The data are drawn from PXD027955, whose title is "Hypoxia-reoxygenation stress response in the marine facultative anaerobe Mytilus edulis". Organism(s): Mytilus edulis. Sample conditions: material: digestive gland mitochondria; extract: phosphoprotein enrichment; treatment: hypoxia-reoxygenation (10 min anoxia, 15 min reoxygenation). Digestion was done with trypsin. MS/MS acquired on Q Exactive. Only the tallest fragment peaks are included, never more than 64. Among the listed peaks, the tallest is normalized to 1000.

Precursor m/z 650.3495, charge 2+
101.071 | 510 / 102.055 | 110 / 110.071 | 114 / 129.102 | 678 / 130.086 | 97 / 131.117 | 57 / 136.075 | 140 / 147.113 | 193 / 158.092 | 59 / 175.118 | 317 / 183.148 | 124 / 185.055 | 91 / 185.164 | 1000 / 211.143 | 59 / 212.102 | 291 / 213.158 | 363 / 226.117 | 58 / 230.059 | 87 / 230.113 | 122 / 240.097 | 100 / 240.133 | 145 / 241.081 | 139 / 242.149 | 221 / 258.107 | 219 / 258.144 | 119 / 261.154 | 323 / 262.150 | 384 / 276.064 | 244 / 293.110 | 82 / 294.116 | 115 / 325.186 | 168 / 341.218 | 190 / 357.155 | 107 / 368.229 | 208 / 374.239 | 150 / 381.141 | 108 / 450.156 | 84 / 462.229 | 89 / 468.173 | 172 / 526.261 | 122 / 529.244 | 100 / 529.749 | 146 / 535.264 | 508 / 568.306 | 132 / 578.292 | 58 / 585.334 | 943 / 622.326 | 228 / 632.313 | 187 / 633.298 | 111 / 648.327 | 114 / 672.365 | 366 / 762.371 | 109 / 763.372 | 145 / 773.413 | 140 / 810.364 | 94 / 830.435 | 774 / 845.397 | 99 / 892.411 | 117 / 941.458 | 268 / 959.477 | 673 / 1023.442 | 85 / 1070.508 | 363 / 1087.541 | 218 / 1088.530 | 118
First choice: VLQEGTSPNLNK (confidence 99%)
Elemental formula: C55H94N16O20
Theoretical neutral mass: 1298.6830 Da
Explained intensity: 65%
From protein: Receptor protein-tyrosine kinase (MEDL_55070, A0A8S3UNZ7)
Organism: Mytilus edulis
Precursor neutral mass: 1298.684 Da
Order not fixed by the main ion series: V1-L2, P8-N9
Ions assigned:
- a2, 185.164
- y5, 585.334
- y8, 830.435
- y1-H2O, 129.102
- y9, 959.477
- Imm-Q, 101.071
- y10-H2O²⁺, 535.264
- y6, 672.365
- b2, 213.158
- y10-NH3, 1070.508
- y2, 261.154
- int PN, 212.102
- y9-H2O, 941.458
- int LQ, 242.149
- int QE, 258.107
- y10, 1087.541
- y1, 147.113
- b3, 341.218
- int PNL, 325.186
- y3, 374.239
- y7, 773.413
- y5-NH3, 568.306
- int QE-CO, 230.113
- Imm-E, 102.055
- int QE-H2O, 240.097
- y1-NH3, 130.086